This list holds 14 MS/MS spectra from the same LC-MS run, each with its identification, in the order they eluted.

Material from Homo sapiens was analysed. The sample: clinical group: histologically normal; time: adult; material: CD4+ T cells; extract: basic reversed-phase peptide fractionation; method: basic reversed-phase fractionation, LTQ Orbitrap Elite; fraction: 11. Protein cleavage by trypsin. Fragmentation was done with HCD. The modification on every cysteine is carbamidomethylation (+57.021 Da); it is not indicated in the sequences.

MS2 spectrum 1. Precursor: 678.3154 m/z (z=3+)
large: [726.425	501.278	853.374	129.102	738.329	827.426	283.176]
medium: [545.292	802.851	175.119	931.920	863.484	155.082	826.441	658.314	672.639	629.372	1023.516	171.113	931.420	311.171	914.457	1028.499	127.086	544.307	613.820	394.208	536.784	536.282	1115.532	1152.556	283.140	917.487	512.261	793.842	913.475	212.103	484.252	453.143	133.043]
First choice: [Carbamyl]-KGVTECYECHPKPTQR (prob. 99%)
Modifications: carbamylation on the N-terminus
Chemical formula: C84H133N27O28S2
Precursor mass error: -0.5 ppm
Bond coverage: 12 of 15
Marked peaks:
ion	m/z
y1	175.119
y4	501.278
y5	629.372
y6	726.425
y7	863.484
y8	1023.516
y8^2+	512.261
y9	1152.556
y10^2+	658.314
y11^2+	738.329
y12^2+	802.851
y13^2+	853.374
y15^2+	931.420
y4-NH3	484.252
y12-H2O^2+	793.842
b2-NH3	212.103
b3-NH3	311.171
parent-NH3^3+	672.639
int. ECY	453.143
imm C(cam)	133.043
y15^2+ M+1	931.920

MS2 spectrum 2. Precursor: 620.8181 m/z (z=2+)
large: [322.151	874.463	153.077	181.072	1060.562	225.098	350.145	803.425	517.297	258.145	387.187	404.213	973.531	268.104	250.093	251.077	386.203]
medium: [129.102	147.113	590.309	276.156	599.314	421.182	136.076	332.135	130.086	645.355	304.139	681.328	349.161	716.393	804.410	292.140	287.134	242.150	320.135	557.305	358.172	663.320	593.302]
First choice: [Carbamyl]-HSVASAQLQEK (prob. 99%)
Modifications: carbamylation on the N-terminus
Chemical formula: C51H85N17O19
Precursor mass error: +0.7 ppm
Bond coverage: 10 of 10
Marked peaks:
ion	m/z
y1	147.113
y2	276.156
y3	404.213
y4	517.297
y5	645.355
y6	716.393
y7	803.425
y8	874.463
y9	973.531
y10	1060.562
b1	181.072
b2	268.104
y1-H2O	129.102
y1-NH3	130.086
y2-H2O	258.145
y3-H2O	386.203
y3-NH3	387.187
b2-H2O	250.093
b3-H2O	349.161
a1	153.077
int. QL	242.150
int. SAQ	287.134
int. ASAQ	358.172

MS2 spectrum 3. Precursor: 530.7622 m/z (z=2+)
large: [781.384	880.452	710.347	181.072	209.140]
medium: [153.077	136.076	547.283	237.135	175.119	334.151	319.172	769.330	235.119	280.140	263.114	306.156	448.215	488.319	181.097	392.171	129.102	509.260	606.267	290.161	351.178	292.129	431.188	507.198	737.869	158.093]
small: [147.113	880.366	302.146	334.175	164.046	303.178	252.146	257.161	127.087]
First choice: [Carbamyl]-HVAYVEGSR (prob. 99%)
Modifications: carbamylation on the N-terminus
Chemical formula: C45H69N15O15
Precursor mass error: +0.1 ppm
Bond coverage: 7 of 8
Marked peaks:
ion	m/z
y1	175.119
y3	319.172
y4	448.215
y5	547.283
y6	710.347
y7	781.384
y8	880.452
b1	181.072
b2	280.140
b3	351.178
y1-NH3	158.093
y3-NH3	302.146
y4-NH3	431.188
a1	153.077
a2	252.146
int. VAY	334.175
imm Y	136.076

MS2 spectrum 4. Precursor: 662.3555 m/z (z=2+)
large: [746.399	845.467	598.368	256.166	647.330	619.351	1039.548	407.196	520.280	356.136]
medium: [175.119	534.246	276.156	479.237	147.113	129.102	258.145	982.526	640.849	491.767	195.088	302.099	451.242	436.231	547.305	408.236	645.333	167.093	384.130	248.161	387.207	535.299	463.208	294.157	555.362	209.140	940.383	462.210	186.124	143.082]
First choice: [Carbamyl]-LQGHVVLAQCR (prob. 90%)
Modifications: carbamylation on the N-terminus
Chemical formula: C55H94N20O16S
Precursor mass error: +6.6 ppm
Bond coverage: 8 of 10
Marked peaks:
ion	m/z
y1	175.119
y3	463.208
y4	534.246
y5	647.330
y6	746.399
y7	845.467
y8	982.526
y8^2+	491.767
y9	1039.548
y9^2+	520.280
b4	479.237
b4-NH3	462.210
a1	129.102
a4	451.242
int. GH-CO	167.093
int. GH	195.088
int. GHV	294.157

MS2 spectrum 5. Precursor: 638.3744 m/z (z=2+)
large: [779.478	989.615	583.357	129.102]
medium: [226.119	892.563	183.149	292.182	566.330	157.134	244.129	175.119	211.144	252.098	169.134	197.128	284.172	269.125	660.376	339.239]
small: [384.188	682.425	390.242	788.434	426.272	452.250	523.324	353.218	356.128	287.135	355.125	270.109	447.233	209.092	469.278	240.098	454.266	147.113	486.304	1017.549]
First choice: [Carbamyl]-DKPLPVPPTLR (prob. 99%)
Modifications: carbamylation on the N-terminus
Chemical formula: C58H98N16O16
Precursor mass error: -0.3 ppm
Bond coverage: 7 of 10
Marked peaks:
ion	m/z
y1	175.119
y4	486.304
y5	583.357
y5^2+	292.182
y6	682.425
y7	779.478
y7^2+	390.242
y8	892.563
y9	989.615
b2	287.135
b3	384.188
y4-NH3	469.278
y5-NH3	566.330
b2-H2O	269.125
b2-NH3	270.109
int. PV-CO	169.134
int. PL-CO	183.149
int. PV	197.128
int. PL	211.144
int. KPL	339.239

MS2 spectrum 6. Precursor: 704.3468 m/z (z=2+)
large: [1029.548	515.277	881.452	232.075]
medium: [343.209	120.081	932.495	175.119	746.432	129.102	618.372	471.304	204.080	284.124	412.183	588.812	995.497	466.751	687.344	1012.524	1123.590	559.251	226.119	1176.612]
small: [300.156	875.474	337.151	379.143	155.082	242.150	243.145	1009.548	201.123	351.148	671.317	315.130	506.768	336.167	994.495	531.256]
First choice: [Carbamyl]-GMFPGEQFKPAR (prob. 99%)
Modifications: carbamylation on the N-terminus
Chemical formula: C63H94N18O17S
Precursor mass error: +1.8 ppm
Bond coverage: 9 of 11
Marked peaks:
ion	m/z
y1	175.119
y3	343.209
y4	471.304
y5	618.372
y6	746.432
y7	875.474
y8	932.495
y8^2+	466.751
y9	1029.548
y9^2+	515.277
y10	1176.612
y10^2+	588.812
b2	232.075
b3	379.143
y9-NH3	1012.524
y9-NH3^2+	506.768
a2	204.080
a3	351.148
int. PG	155.082
int. PGE	284.124
int. GEQ	315.130
int. PGEQ	412.183
int. PGEQF	559.251
int. PGEQFK	687.344
imm F	120.081

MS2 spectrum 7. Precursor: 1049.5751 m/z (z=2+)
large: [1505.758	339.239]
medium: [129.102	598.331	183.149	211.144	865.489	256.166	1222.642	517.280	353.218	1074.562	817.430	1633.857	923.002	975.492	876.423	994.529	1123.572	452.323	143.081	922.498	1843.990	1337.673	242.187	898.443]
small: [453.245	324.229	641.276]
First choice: [Acetyl]-VLPIKPADVEEPAVPQTPR (prob. 90%)
Modifications: acetylation on the N-terminus
Chemical formula: C95H156N24O29
Precursor mass error: -5.4 ppm
Bond coverage: 9 of 18
Marked peaks:
ion	m/z
y5	598.331
y8	865.489
y9	994.529
y10	1123.572
y11	1222.642
y12	1337.673
y14	1505.758
y15	1633.857
y15^2+	817.430
y17	1843.990
y17^2+	922.498
a3	324.229
int. LP-CO	183.149
int. LP	211.144
int. IK	242.187
int. PIK	339.239
int. LPIK	452.323
int. PADVEE	641.276
y17^2+ M+1	923.002

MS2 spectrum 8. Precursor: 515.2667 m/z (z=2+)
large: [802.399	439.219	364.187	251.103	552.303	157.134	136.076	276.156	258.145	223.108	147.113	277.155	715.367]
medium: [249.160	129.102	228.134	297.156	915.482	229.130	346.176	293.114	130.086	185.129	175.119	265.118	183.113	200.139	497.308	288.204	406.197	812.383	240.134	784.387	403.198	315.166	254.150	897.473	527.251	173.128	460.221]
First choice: [Carbamyl]-ALSYLYEK (prob. 99%)
Modifications: carbamylation on the N-terminus
Chemical formula: C48H72N10O15
Precursor mass error: +1.0 ppm
Bond coverage: 7 of 7
Marked peaks:
ion	m/z
y1	147.113
y2	276.156
y3	439.219
y4	552.303
y5	715.367
y6	802.399
y7	915.482
b2	228.134
b3	315.166
y1-H2O	129.102
y1-NH3	130.086
y2-H2O	258.145
y6-H2O	784.387
y7-H2O	897.473
b3-H2O	297.156
b4-H2O	460.221
a2	200.139
int. SY-CO	223.108
int. YL-CO	249.160
int. SY	251.103
int. YE-CO	265.118
int. YL	277.155
int. YE	293.114
int. LSY-H2O	346.176
int. LSY	364.187
int. LYE	406.197
int. SYLY	527.251
imm Y	136.076

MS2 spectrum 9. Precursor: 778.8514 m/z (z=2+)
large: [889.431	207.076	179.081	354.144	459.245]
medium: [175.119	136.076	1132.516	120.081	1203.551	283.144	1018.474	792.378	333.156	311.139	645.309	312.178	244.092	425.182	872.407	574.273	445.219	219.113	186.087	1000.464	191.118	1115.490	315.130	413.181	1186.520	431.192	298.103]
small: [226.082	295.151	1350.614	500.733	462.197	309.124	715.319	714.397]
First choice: [Carbamyl]-YFANEPFADFHR (prob. 99%)
Modifications: carbamylation on the N-terminus
Chemical formula: C73H93N19O20
Precursor mass error: +2.5 ppm
Bond coverage: 11 of 11
Marked peaks:
ion	m/z
y1	175.119
y2	312.178
y3	459.245
y4	574.273
y5	645.309
y6	792.378
y7	889.431
y7^2+	445.219
y8	1018.474
y9	1132.516
y10	1203.551
y11	1350.614
b1	207.076
b2	354.144
b3	425.182
y2-NH3	295.151
y7-NH3	872.407
y8-H2O	1000.464
y8-H2O^2+	500.733
y9-NH3	1115.490
y10-NH3	1186.520
a1	179.081
int. AN	186.087
int. FA-CO	191.118
int. FA	219.113
int. NE-H2O	226.082
int. NE	244.092
int. ANE	315.130
int. FAN	333.156
int. PFAD	431.192
int. FANE	462.197
int. PFADFH	715.319
imm F	120.081
imm Y	136.076

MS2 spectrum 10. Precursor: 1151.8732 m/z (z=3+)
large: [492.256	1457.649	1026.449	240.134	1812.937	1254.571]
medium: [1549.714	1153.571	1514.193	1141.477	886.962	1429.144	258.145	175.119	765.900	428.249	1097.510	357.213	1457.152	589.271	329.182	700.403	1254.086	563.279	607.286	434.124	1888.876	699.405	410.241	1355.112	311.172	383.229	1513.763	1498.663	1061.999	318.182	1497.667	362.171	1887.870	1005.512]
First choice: GSLVALGFSDGQEARPEEIGWLN[Deamidated]GYNETTGER (prob. 90%)
Modifications: deamidation on N23
Chemical formula: C149H225N41O54
Precursor mass error: -4.1 ppm
Bond coverage: 12 of 31
Marked peaks:
ion	m/z
y1	175.119
y5	563.279
y9	1026.449
y10	1141.477
y11	1254.571
y13	1497.667
y22^2+	1254.086
y24^2+	1355.112
y26^2+	1457.152
b3	258.145
b4	357.213
b5	428.249
b3-H2O	240.134
b5-H2O	410.241
int. LGF	318.182
y13 M+1	1498.663

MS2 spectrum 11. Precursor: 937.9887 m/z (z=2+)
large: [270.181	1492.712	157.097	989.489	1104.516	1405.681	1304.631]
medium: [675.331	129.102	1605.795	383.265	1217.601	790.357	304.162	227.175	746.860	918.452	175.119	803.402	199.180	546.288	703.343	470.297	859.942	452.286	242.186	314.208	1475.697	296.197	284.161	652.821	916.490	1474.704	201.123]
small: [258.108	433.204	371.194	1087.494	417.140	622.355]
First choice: [Carbamyl]-LLLSTSLDAKDELEER (prob. 99%)
Modifications: carbamylation on the N-terminus
Chemical formula: C79H135N21O31
Precursor mass error: -0.2 ppm
Bond coverage: 15 of 15
Marked peaks:
ion	m/z
y1	175.119
y2	304.162
y3	433.204
y4	546.288
y5	675.331
y6	790.357
y7	918.452
y8	989.489
y9	1104.516
y10	1217.601
y11	1304.631
y11^2+	652.821
y12	1405.681
y12^2+	703.343
y13	1492.712
y13^2+	746.860
y14	1605.795
y14^2+	803.402
y15^2+	859.942
b1	157.097
b2	270.181
b3	383.265
b4	470.297
y9-NH3	1087.494
y13-H2O	1474.704
y13-NH3	1475.697
b4-H2O	452.286
a1	129.102
a2	242.186
int. LL-CO	199.180
int. LS	201.123
int. LL	227.175
int. LLS-H2O	296.197
int. LLS	314.208

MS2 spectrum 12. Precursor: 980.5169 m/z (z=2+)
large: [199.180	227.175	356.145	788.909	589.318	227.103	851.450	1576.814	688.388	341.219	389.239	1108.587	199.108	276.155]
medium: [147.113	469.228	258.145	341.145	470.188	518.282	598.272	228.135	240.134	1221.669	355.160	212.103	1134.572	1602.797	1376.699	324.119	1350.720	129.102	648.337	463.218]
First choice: [Carbamyl]-ILNPEEIEKYVAEIEK (prob. 99%)
Modifications: carbamylation on the N-terminus
Chemical formula: C88H142N20O30
Precursor mass error: -0.4 ppm
Bond coverage: 11 of 15
Marked peaks:
ion	m/z
y1	147.113
y2	276.155
y3	389.239
y4	518.282
y5	589.318
y6	688.388
y7	851.450
y9	1108.587
y10	1221.669
y11	1350.720
y13	1576.814
y13^2+	788.909
y2-H2O	258.145
a1	129.102
int. PE-CO	199.108
int. NP	212.103
int. PE	227.103
int. LN	228.135
int. NPE	341.145
int. PEE	356.145
int. YVAE	463.218
int. PEEI	469.228
int. NPEE	470.188
int. PEEIE	598.272

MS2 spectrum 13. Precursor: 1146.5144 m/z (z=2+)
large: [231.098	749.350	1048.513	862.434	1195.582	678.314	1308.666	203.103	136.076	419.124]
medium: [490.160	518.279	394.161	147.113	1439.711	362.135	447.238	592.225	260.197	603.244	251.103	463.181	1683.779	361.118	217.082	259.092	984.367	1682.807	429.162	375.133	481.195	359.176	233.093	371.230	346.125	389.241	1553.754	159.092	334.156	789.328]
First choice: TEYSEENMLFWLACEELK (prob. 99%)
Modifications: only the fixed ones
Chemical formula: C102H150N22O34S2
Precursor mass error: +0.7 ppm
Bond coverage: 16 of 17
Marked peaks:
ion	m/z
y1	147.113
y2	260.197
y3	389.241
y4	518.279
y5	678.314
y6	749.350
y7	862.434
y8	1048.513
y9	1195.582
y10	1308.666
y11	1439.711
y12	1553.754
y13	1682.807
b2	231.098
b3	394.161
b4	481.195
b8	984.367
y3-H2O	371.230
b4-H2O	463.181
b5-H2O	592.225
a2	203.103
int. SE	217.082
int. YS-H2O	233.093
int. YS	251.103
int. EE	259.092
int. FW	334.156
int. SEE	346.125
int. NML	359.176
int. ACE	361.118
int. ENM	375.133
int. CEE	419.124
int. LFW	447.238
int. ACEE	490.160
imm Y	136.076
imm W	159.092

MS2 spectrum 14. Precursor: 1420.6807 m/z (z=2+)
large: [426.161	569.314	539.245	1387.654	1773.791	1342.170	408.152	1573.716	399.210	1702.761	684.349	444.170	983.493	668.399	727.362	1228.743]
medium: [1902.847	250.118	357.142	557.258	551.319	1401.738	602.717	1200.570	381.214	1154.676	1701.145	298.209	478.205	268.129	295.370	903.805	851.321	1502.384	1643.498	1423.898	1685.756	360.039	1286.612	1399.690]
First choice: [Carbamyl]-DPTSLLGVLQAEADSTSEGLEDAVHSR (prob. 90%)
Modifications: carbamylation on the N-terminus
Chemical formula: C117H190N34O48
Precursor mass error: -0.1 ppm
Bond coverage: 12 of 26
Marked peaks:
ion	m/z
y3	399.210
y5	569.314
y6	684.349
y9	983.493
y13	1387.654
y15	1573.716
y16	1702.761
y17	1773.791
b3	357.142
b4	444.170
b5	557.258
b7	727.362
y16-NH3	1685.756
b4-H2O	426.161
b5-H2O	539.245